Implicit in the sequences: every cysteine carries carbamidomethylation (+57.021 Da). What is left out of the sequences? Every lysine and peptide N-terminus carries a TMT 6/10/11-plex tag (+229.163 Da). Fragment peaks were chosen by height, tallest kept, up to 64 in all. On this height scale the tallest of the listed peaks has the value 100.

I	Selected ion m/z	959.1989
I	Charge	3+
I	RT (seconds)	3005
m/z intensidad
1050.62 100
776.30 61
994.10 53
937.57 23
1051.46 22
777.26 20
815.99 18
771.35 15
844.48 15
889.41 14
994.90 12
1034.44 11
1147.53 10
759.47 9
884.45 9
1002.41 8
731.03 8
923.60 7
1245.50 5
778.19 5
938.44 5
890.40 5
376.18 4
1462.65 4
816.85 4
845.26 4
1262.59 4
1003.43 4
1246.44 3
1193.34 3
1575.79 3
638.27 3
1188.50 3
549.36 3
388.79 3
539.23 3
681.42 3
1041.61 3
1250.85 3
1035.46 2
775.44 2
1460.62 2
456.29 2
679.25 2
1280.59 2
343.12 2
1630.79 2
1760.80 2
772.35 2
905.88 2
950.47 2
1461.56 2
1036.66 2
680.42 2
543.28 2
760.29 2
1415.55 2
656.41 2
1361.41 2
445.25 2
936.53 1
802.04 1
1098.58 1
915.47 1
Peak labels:
376.18 y1
679.25 y4
776.30 y5
388.79 y5(2+)
889.41 y6
1002.41 y7
1188.50 y8
1245.50 y9
549.36 b5(2+)
681.42 b7(2+)
1460.62 b8
731.03 b8(2+)
759.47 b9(2+)
1630.79 b10
815.99 b10(2+)
844.48 b11(2+)
937.57 b12(2+)
994.10 b13(2+)
1050.62 b14(2+)
1250.85 b18(2+)
1041.61 b14-H2O(2+)
777.26 y5 iso1
890.40 y6 iso1
1003.43 y7 iso1
1246.44 y9 iso1
1461.56 b8 iso1
ID: MKTYDTYVGIGWLIPGMDK (almost certain)
Modified residues: only the fixed ones
Molecular formula: C125[13C]12H214N25[15N]3O34S2
Explained intensity: 70%
Bonds covered: 11 of 18
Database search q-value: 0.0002
Protein match: Peptidyl-prolyl cis-trans isomerase FKBP9 (FKBP9, O95302)
Species: Homo sapiens
Precursor neutral mass: 2874.575 Da
Stretches of unproven order: M1-D5, T6-Y7, G16-D18

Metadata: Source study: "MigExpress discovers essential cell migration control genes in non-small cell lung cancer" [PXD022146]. Organism(s): Homo sapiens. Proteomes of 54 non-small cell lung cancer cell lines, classed by measured migration speed, were profiled to find genes whose expression differs between fast- and slow-migrating cells. Cell lines were multiplexed with TMT10plex together with a pooled reference, and each plex was fractionated before LC-MS. The sample: material: cultured cells (cell lysate); medium: RPMI with 10% FBS. The enzyme used for digestion was trypsin. Spectra were acquired by CID fragmentation; the instrument was Orbitrap Fusion Lumos. Fragments were measured at unit resolution, so match them within 0.5 m/z.